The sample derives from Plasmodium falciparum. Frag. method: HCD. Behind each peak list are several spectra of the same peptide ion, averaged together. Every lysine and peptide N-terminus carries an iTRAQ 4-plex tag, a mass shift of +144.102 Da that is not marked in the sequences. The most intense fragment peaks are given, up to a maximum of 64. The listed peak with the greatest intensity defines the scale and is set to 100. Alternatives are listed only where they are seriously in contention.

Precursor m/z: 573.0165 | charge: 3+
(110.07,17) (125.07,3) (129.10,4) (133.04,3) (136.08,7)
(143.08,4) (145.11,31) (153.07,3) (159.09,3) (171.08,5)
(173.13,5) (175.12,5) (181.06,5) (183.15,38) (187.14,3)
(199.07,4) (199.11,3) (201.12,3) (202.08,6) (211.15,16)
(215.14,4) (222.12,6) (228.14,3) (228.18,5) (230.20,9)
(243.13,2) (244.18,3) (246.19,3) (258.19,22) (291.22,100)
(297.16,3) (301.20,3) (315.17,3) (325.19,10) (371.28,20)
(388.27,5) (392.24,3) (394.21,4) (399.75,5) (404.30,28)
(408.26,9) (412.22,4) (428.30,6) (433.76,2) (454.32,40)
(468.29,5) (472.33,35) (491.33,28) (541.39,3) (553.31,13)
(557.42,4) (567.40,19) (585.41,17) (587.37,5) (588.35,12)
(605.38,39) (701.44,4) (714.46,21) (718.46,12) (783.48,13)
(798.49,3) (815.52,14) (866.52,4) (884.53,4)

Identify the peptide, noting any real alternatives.
1. IITLESTPLNSIK	0.99

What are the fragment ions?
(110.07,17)[?] (125.07,3)[?] (129.10,4)[?] (133.04,3)[?] (136.08,7)[?]
(143.08,4)[?] (145.11,31)[intact tag] (153.07,3)[?] (159.09,3)[?] (171.08,5)[?]
(173.13,5)[int(SI-CO)] (175.12,5)[?] (181.06,5)[?] (183.15,38)[int(PL-CO)] (187.14,3)[int(IT-CO)]
(199.07,4)[?] (199.11,3)[int(TP)] (201.12,3)[int(SI)] (202.08,6)[int(NS)] (211.15,16)[int(PL)]
(215.14,4)[int(IT)] (222.12,6)[?] (228.14,3)[int(LN)] (228.18,5)[?] (230.20,9)[a1]
(243.13,2)[int(LE)] (244.18,3)[?] (246.19,3)[?] (258.19,22)[b1] (291.22,100)[y1]
(297.16,3)[int(LNS-H2O)] (301.20,3)[?] (315.17,3)[int(LNS)] (325.19,10)[int(PLN)] (371.28,20)[b2]
(388.27,5)[?] (392.24,3)[?] (394.21,4)[?] (399.75,5)[y6-NH3^2] (404.30,28)[y2]
(408.26,9)[y6^2] (412.22,4)[int(PLNS)] (428.30,6)[?] (433.76,2)[?] (454.32,40)[b3-H2O]
(468.29,5)[?] (472.33,35)[b3] (491.33,28)[y3] (541.39,3)[?] (553.31,13)[?]
(557.42,4)[a4] (567.40,19)[b4-H2O] (585.41,17)[b4] (587.37,5)[y4-H2O] (588.35,12)[y4-NH3]
(605.38,39)[y4] (701.44,4)[y5-NH3] (714.46,21)[b5] (718.46,12)[y5] (783.48,13)[b6-H2O]
(798.49,3)[y6-NH3] (815.52,14)[y6] (866.52,4)[?] (884.53,4)[b7-H2O]

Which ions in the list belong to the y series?
y1, y2, y3, y4, y5 and y6.

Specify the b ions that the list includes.
b1, b2, b3, b4 and b5.